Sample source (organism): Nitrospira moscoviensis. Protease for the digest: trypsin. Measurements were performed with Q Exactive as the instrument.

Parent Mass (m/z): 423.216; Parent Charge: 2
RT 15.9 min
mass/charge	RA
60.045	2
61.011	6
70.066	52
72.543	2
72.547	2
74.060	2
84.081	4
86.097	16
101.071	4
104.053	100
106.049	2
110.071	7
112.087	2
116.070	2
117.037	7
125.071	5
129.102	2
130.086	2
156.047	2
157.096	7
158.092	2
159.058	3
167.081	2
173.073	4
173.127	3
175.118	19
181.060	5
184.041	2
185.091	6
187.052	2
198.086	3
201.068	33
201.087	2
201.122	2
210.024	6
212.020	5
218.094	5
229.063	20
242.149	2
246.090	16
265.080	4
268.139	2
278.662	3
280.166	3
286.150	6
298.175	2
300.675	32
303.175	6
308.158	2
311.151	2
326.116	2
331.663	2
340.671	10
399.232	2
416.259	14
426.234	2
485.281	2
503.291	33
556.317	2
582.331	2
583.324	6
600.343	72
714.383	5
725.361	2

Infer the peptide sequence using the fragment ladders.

In neutral form, the 2+ precursor at m/z 423.216 has a mass of 844.417 Da.

y-ion series, C-terminus onward, starting at 19.018 (water plus a proton):
y1 175.118: +156.100 = R
y2 303.175: +128.057 = Q
y3 416.259: +113.084 = L/I
y4 503.291: +87.032 = S
y5 600.343: +97.052 = P
y6 714.383: +114.040 = N
Whole peptide (MH+) minus the last y ion: 131.04 = M

MNPSLQR matches; calculated mass 844.423 Da. Note that the steps do not separate L from I.

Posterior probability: 0.99
Peak identities: Imm-S at 60.045, Imm-P at 70.066, Imm-L/I at 86.097, Imm-Q at 101.071, Imm-M at 104.053, Imm-R-NH3 at 112.087, int PS-CO at 157.096, y1-NH3 at 158.092, int PS-H2O at 167.081, int SL-CO at 173.127, y1 at 175.118, int PS at 185.091, int SL at 201.122, a2 at 218.094, b2-NH3 at 229.063, int LQ at 242.149, b2 at 246.090, int PSL-H2O at 280.166, y2-NH3 at 286.150, int PSL at 298.175, y5++ at 300.675, y2 at 303.175, b3-NH3 at 326.116, y3-NH3 at 399.232, y3 at 416.259, int PSLQ at 426.234, y4-H2O at 485.281, y4 at 503.291, y5-H2O at 582.331, y5 at 600.343, y6 at 714.383